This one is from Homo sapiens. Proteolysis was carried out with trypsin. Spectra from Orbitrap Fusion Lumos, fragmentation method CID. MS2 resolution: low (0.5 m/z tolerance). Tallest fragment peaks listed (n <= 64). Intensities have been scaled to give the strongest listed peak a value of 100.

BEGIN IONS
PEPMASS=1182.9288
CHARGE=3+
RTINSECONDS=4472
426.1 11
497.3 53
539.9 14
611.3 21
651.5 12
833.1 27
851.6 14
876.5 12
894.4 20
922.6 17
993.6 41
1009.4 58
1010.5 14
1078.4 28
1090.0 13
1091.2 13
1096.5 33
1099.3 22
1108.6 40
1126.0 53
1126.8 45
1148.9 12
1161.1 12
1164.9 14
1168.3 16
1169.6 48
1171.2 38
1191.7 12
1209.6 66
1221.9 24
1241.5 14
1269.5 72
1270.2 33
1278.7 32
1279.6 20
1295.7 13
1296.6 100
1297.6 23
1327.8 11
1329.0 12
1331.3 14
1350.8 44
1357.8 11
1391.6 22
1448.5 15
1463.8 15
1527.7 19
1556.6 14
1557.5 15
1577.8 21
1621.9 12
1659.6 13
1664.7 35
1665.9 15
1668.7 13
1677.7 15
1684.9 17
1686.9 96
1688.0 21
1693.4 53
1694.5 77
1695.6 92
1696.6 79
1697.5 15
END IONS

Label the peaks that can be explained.
497.3 [y6++], 651.5 [b3+], 833.1 [y12++], 851.6 [y4+], 876.5 [b14-H2O++ or b5-H2O+], 894.4 [b5+], 922.6 [y5+], 993.6 [y6+], 1009.4 [b6+], 1010.5 [b6+ iso1], 1090.0 [b18-H2O++], 1096.5 [b7+], 1099.3 [b18++], 1108.6 [y7+], 1126.0 [y18++], 1169.6 [y19++], 1209.6 [b8+], 1269.5 [y21++], 1296.6 [b9+], 1297.6 [b9+ iso1], 1350.8 [y9+], 1391.6 [y23++], 1448.5 [y24++], 1463.8 [y10+], 1556.6 [y26++], 1577.8 [y11+], 1664.7 [y12+], 1665.9 [y12+ iso1], 1668.7 [b13+], 1686.9 [b26++]

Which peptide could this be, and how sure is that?
(+304.21)-MTNNEDSLSPTSSTLSNLELDAAEK(+304.21)DR [0.99]

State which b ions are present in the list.
b3, b5, b6, b7, b8, b9, b13, b18 and b26.